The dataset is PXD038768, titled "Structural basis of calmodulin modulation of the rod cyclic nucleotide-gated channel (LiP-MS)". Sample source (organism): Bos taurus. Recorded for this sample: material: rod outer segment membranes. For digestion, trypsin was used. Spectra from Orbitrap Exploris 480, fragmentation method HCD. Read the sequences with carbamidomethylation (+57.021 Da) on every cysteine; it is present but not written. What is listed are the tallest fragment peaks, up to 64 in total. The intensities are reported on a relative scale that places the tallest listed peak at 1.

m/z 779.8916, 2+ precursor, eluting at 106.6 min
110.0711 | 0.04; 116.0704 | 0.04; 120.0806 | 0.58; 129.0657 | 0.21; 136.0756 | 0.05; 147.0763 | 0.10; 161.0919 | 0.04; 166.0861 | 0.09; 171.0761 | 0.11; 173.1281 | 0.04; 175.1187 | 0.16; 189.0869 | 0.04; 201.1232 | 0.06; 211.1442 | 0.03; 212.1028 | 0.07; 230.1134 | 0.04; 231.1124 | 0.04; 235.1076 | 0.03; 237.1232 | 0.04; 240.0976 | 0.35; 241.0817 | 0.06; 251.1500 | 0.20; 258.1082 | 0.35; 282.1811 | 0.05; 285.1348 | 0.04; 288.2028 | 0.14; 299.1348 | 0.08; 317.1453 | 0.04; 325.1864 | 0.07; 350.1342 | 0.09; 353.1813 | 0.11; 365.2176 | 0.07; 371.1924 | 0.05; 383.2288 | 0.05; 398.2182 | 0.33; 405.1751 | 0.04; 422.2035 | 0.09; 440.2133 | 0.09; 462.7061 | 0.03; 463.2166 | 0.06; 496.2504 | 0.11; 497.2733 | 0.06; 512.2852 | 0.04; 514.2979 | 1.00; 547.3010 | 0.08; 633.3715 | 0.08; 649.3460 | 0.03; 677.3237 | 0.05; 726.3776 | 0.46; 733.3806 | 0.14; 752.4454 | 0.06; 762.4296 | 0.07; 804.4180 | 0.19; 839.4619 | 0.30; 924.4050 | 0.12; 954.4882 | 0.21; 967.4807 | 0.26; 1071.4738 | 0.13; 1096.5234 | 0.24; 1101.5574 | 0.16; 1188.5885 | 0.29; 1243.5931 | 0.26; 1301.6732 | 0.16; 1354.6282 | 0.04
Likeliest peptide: EQLSFDLPDPELR
Reliability: very strong
Competing matches: nothing close
Calculated monoisotopic mass: 1557.7675 Da; Explained intensity: 56%; Backbone bonds with an ion: 9 of 12; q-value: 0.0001; Protein match: Neural cell adhesion molecule L1 (L1CAM, A0A3Q1MLS9); Position in protein: 1102-1114; Neutral mass: 1557.769 Da; Residues the ladder does not order: E1-Q2, P8-D9, P10-E11
Annotation: 514.2979 y4+, 120.0806 imm(F), 726.3776 y6+, 240.0976 b2-H2O+, 258.1082 b2+, 839.4619 y7+, 1188.5885 y10+, 954.4882 y8+, 1301.6732 y11+, 175.1187 y1+, 1101.5574 y9+, 288.2028 y2+, 353.1813 b3-H2O+, 350.1342 int(SFD), 440.2133 b4-H2O+, 463.2166 int(LSFD), 241.0817 b2-NH3+, 497.2733 y4-NH3+, 201.1232 int(LS), 371.1924 b3+, 230.1134 a2+, 173.1281 int(LS-CO), 235.1076 int(SF), 211.1442 int(LP)
Probable second peptide in the scan: STQFEYAWCLVR [z=2] - 189.0869 b2+, 317.1453 b3+, 547.3010 y4+, 733.3806 y5+, 804.4180 y6+, 967.4807 y7+, 1096.5234 y8+, 1243.5931 y9+